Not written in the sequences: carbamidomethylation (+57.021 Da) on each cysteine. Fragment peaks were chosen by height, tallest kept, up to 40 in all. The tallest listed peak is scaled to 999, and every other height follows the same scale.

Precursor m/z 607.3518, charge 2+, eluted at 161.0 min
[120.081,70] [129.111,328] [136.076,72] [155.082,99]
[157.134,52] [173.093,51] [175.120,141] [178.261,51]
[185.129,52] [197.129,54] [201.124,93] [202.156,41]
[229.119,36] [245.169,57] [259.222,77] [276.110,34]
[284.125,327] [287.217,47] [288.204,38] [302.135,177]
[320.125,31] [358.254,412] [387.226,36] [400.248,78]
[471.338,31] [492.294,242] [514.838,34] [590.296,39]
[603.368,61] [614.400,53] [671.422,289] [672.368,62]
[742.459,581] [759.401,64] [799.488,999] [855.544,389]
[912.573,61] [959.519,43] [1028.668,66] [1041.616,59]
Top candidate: ATQ[+0.9840]IPVLAMLR (prob. 99%)
Elemental formula: C54H96N14O15S
Calculated mass: 1212.6900 Da
Bonds covered: 6 of 10
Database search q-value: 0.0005
Protein match: Exopolysaccharide polymerization protein (pssK, Q2K5A5)
Protein positions: 183-193
Organism: Rhizobium etli
Precursor neutral mass: 1212.689 Da
Residues the ladder does not order: A1-T2, P5-V6, L7-M9
Fragment annotation: [(155.08, "b2-H2O"), (173.09, "b2"), (175.12, "y1"), (284.13, "b3-H2O"), (288.20, "y2"), (302.14, "b3"), (400.25, "y7++"), (603.37, "y5"), (799.49, "y7"), (912.57, "y8"), (1041.62, "y9")]

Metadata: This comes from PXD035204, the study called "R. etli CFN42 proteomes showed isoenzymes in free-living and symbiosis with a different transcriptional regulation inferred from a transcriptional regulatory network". The sample comes from Rhizobium etli CFN 42. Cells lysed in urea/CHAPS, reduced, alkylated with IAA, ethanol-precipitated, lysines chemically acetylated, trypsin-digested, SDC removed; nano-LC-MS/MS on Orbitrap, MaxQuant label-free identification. Digest: trypsin. The peptide ions were fragmented by HCD; the mass spectrometer was LTQ.